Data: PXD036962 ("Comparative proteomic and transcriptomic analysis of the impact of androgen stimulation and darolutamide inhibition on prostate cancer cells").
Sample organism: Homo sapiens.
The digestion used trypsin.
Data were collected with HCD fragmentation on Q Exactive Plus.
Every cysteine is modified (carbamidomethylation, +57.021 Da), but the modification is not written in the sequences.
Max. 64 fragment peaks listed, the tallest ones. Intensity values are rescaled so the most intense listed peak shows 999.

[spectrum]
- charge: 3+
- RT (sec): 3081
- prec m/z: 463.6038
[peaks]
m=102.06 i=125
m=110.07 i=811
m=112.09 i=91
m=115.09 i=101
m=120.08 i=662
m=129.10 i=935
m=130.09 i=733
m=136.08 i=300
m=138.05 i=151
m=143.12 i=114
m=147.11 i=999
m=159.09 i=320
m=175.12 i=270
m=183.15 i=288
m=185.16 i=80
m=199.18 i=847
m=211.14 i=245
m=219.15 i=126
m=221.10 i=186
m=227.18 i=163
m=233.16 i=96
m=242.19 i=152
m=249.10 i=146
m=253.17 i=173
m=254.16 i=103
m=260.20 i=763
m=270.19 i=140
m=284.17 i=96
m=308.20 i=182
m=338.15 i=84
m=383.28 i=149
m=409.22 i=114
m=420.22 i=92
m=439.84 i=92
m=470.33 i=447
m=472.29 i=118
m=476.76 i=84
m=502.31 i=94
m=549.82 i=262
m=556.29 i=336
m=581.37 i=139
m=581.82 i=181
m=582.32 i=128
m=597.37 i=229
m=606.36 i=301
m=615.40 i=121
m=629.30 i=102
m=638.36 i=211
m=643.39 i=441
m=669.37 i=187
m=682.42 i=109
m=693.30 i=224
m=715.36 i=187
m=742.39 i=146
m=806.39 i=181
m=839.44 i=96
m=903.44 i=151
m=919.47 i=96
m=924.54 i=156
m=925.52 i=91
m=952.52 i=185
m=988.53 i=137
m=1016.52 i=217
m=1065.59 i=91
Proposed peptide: LIRPYM(ox)EPILK, secure
Modifications: oxidation on M6; Monoisotopic mass: 1387.7897 Da; Cleavages seen: 8 of 10; Protein's organism: Homo sapiens; Residues whose order the peaks leave open: P4-Y5, M6-E7
Ion assignments: Imm-E at 102.06, Imm-R-NH3 at 112.09, y1-H2O at 129.10, y1-NH3 at 130.09, Imm-Y at 136.08, y1 at 147.11, a2 at 199.18, b2 at 227.18, y2-H2O at 242.19, y2 at 260.20, b3 at 383.28, y4 at 470.33, y5-H2O at 581.37, y10-CH4SO++ at 606.36, a5 at 615.40, y10++ at 638.36, b5 at 643.39, b7 at 919.47, b8-CH4SO at 952.52, a8 at 988.53, b8 at 1016.52